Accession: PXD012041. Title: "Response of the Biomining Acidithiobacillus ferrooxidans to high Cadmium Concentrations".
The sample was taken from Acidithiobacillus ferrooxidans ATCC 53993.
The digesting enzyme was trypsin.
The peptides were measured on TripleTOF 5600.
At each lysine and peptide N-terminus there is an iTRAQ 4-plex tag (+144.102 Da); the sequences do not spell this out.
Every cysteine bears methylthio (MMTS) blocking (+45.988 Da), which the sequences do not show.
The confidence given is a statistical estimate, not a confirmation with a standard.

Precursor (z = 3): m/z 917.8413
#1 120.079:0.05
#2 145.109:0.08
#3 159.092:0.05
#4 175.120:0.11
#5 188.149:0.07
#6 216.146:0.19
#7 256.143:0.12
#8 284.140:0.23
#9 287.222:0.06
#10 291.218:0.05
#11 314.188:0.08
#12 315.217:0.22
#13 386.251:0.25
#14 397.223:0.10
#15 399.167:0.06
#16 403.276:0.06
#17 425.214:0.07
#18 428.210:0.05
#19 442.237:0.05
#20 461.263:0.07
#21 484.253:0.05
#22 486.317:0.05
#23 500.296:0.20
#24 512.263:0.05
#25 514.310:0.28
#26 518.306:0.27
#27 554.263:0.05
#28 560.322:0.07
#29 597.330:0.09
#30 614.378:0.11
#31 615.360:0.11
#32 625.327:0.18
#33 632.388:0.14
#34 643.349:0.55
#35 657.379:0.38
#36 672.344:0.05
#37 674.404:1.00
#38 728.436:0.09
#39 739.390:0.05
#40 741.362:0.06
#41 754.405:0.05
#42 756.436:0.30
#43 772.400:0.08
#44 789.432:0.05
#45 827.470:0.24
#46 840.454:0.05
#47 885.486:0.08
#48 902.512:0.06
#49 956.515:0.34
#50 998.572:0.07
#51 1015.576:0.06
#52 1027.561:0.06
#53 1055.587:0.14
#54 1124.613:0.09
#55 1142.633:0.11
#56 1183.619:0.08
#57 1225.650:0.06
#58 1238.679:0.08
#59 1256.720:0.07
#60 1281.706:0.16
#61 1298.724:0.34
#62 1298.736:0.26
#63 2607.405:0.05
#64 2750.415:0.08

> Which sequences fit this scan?
AVAQELAEVIGIDPWLIDPVFRR (confidence 99%)

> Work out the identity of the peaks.
  175.120 y1
  674.404 y5
  789.432 y6
  902.512 y7
  1298.736 y10
  998.572 y17++
  216.146 b1
  315.217 b2
  386.251 b3
  514.310 b4
  643.349 b5
  756.436 b6
  827.470 b7
  956.515 b8
  1055.587 b9
  314.188 y2-NH3
  461.263 y3-NH3
  560.322 y4-NH3
  657.379 y5-NH3
  772.400 y6-NH3
  885.486 y7-NH3
  1281.706 y10-NH3
  840.454 y14-NH3++
  188.149 a1
  287.222 a2
  486.317 a4
  615.360 a5
  256.143 internal-PW-CO
  284.140 internal-PW
  397.223 internal-PWL
  399.167 internal-DPW
  428.210 internal-VAQE
  500.296 internal-PVFR
  120.079 imm. F
  159.092 imm. W
  145.109 intact tag

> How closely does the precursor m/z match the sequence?
The computed m/z is 917.8487; the error is therefore -8.0 ppm.

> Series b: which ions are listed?
b1, b2, b3, b4, b5, b6, b7, b8 and b9.

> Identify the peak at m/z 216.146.
You are looking at b1 at m/z 216.146, which corresponds to the first residue (A), charge 1+.

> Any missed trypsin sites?
Cleavage did not occur after R22; the total is 1.